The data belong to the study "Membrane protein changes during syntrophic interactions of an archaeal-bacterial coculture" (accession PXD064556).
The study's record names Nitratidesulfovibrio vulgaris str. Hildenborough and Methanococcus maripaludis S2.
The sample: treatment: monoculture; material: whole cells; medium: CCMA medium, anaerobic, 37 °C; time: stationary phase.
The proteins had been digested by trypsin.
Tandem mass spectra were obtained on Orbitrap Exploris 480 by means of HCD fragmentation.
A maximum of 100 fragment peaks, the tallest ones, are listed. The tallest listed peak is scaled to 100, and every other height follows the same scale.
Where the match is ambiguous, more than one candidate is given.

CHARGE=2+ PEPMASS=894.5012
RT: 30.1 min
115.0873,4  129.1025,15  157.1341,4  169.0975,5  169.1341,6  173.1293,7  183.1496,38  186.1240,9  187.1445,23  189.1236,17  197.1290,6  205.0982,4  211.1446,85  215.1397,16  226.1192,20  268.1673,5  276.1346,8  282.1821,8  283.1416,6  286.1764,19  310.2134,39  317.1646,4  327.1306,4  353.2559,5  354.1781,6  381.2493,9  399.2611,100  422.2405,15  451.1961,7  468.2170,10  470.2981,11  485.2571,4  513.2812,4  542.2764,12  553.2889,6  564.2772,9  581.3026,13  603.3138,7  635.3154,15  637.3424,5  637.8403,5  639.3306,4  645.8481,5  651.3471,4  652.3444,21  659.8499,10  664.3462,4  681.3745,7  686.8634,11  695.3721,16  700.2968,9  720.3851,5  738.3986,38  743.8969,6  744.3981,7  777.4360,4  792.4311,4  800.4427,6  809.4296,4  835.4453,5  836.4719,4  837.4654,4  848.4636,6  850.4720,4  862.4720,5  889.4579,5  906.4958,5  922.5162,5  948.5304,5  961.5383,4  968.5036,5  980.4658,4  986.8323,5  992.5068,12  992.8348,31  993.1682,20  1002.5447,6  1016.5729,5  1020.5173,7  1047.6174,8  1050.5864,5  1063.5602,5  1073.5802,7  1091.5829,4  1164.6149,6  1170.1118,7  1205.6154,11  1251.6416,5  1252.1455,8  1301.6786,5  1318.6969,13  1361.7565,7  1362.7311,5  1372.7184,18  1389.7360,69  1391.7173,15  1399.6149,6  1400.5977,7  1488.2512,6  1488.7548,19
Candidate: GKMPQPVPANANLAPLVA
Probability correct: 99%
Monoisotopic mass: 1786.9764 Da | Matched intensity: 44% | Bond coverage: 12 of 17 | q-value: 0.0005 | Taxon: Methanococcus maripaludis | Order not fixed by the main ion series: G1-K2, P4-Q5, N10-N12, V17-A18
Peak identities: 169.0975 (b2-17); 186.1240 (b2); 189.1236 (y2); 268.1673 (int VPA); 282.1821 (int LAP); 283.1416 (int PAN); 310.2134 (int PLV); 317.1646 (b3); 354.1781 (int PANA); 381.2493 (y4-18); 399.2611 (y4); 422.2405 (int PQPV); 470.2981 (y5); 485.2571 (int KMPQ); 542.2764 (b5); 581.3026 (int PANANL); 603.3138 (b12^2); 639.3306 (b6); 659.8499 (b13^2); 686.8634 (b14-17^2); 695.3721 (b14^2); 720.3851 (b7-18); 738.3986 (b7); 743.8969 (b15^2); 744.3981 (b15^2 isotope); 800.4427 (b16^2); 835.4453 (b8); 889.4579 (b9-17); 906.4958 (b9); 1050.5864 (y11); 1205.6154 (b12); 1301.6786 (b13-17); 1318.6969 (b13); 1372.7184 (b14-17); 1389.7360 (b14)